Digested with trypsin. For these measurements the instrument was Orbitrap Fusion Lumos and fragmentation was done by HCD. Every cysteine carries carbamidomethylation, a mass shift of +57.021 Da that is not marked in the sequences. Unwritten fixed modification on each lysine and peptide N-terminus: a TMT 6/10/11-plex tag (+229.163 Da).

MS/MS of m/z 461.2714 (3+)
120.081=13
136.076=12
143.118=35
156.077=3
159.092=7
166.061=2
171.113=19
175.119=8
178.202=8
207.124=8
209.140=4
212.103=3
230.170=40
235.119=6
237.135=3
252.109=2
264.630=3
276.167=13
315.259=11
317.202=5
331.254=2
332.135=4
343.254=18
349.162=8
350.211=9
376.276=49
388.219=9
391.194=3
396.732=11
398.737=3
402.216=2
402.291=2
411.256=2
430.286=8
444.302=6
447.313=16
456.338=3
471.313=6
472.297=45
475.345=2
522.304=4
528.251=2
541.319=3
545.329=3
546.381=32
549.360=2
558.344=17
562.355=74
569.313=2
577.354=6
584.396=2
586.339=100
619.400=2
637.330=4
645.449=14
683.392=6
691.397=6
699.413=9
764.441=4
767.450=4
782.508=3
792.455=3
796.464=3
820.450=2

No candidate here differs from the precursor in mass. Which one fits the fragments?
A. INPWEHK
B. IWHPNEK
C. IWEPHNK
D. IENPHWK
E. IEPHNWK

Chosen: D (IENPHWK). b and y ions matched to peaks: 2 for A, 2 for B, 2 for C, 11 for D and 5 for E.

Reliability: confident
Explained peaks: 376.276: y1; 562.355: y2; 699.413: y3; 350.211: y3^2+; 796.464: y4; 398.737: y4^2+; 343.254: b1; 472.297: b2; 586.339: b3; 683.392: b4; 820.450: b5; 545.329: y2-NH3; 569.313: b3-NH3; 402.216: b5-NH3^2+; 315.259: a1; 444.302: a2; 558.344: a3; 792.455: a5; 207.124: int PH-CO; 212.103: int NP; 235.119: int PH; 349.162: int NPH; 159.092: imm. W; 230.170: cleaved tag